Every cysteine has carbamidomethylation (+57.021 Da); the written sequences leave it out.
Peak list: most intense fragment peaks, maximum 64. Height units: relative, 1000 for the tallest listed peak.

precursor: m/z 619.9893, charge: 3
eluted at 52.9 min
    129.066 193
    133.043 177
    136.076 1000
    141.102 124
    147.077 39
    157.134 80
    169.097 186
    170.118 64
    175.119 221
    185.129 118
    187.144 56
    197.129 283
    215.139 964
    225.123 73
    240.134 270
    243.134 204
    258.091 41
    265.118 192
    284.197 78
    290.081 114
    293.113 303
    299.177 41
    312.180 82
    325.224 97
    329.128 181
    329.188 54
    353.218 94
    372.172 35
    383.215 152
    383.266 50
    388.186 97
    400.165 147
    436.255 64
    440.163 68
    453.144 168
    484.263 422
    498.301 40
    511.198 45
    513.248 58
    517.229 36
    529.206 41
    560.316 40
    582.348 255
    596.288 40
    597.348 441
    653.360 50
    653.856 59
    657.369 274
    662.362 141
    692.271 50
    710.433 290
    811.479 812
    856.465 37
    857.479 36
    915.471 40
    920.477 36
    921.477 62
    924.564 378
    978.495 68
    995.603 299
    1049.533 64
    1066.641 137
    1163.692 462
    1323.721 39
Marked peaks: y1 = 175.119, y2 = 312.180, y3 = 383.215, y4 = 484.263, y5 = 597.348, y5^2+ = 299.177, y6 = 710.433, y7 = 811.479, y8 = 924.564, y9 = 995.603, y9^2+ = 498.301, y10 = 1066.641, y11 = 1163.692, y11^2+ = 582.348, y12 = 1323.721, y12^2+ = 662.362, b2 = 243.134, y12-18^2+ = 653.360, y12-17^2+ = 653.856, b2-18 = 225.123, b3-18 = 388.186, b4-18 = 517.229, a2 = 215.139, internal-PA-28 = 141.102, internal-AI-28 = 157.134, internal-PA = 169.097, internal-AI = 185.129, internal-PAA = 240.134, internal-CP = 258.091, internal-YE-28 = 265.118, internal-EC = 290.081, internal-YE = 293.113, internal-CPA = 329.128, internal-PAAI = 353.218, internal-CPAA = 400.165, internal-YEC = 453.144, imm(C(cam)) = 133.043, imm(Y) = 136.076
Proposed sequence: EIYECPAAITLLTAHR
Probability: 99%
Modified residues: only the fixed ones | Formula: C82H132N22O25S | Monoisotopic mass: 1856.9455 Da | Precursor mass error: +0.3 ppm | Explained intensity: 82% | Backbone bonds with an ion: 13 of 15 | Taxon: Frankia alni | Order not shown by the fragments: E1-I2, Y3-E4

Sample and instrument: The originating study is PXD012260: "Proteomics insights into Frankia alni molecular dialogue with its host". The sample was sourced from Frankia alni ACN14a. Conditions of this sample: strain: ACN14a. Protein cleavage by trypsin. Which instrument? Q Exactive.